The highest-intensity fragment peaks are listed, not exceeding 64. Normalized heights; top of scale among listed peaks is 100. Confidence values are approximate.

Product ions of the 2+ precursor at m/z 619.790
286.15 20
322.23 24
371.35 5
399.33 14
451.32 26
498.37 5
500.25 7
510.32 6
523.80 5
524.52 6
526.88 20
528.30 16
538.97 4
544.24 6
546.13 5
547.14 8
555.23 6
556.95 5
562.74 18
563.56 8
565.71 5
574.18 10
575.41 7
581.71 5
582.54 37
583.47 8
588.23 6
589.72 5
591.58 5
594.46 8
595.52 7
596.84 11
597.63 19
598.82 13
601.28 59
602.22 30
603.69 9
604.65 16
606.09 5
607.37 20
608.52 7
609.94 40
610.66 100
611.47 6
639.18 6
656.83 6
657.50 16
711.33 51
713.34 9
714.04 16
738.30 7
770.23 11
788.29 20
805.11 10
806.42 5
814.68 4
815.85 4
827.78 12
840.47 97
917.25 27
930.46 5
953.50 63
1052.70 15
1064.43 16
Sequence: GEVIEEMEFR
Probability correct: 99%
Other contenders: -
Modifications: none
Formula: C53H83N13O19S
Backbone bonds with an ion: 8 of 9
Protein match: Histone-lysine N-methyltransferase, H3 lysine-36 specific (SET2, P46995)
Position in protein: 151-160
Precursor neutral mass: 1237.565 Da
Annotated peaks: 286.15 b3+ | 322.23 y2+ | 371.35 a4+ | 399.33 b4+ | 451.32 y3+ | 510.32 b5-H2O+ | 526.88 y8++ | 528.30 b5+ | 582.54 y4+ | 583.47 y4+ isotope | 610.66 prec-H2O++ | 657.50 b6+ | 711.33 y5+ | 788.29 b7+ | 840.47 y6+ | 917.25 b8+ | 953.50 y7+ | 1052.70 y8+ | 1064.43 b9+

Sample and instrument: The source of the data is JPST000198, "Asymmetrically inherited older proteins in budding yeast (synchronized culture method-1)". This one is from Saccharomyces cerevisiae. Experimental condition: material: daughter cells; treatment: alpha-factor synchronization; time: one cell cycle after G1 release; fraction: fraction 2. Protein digestion was performed with trypsin. Data were collected on LTQ Orbitrap. Expect fragment mass errors of up to 0.5 m/z.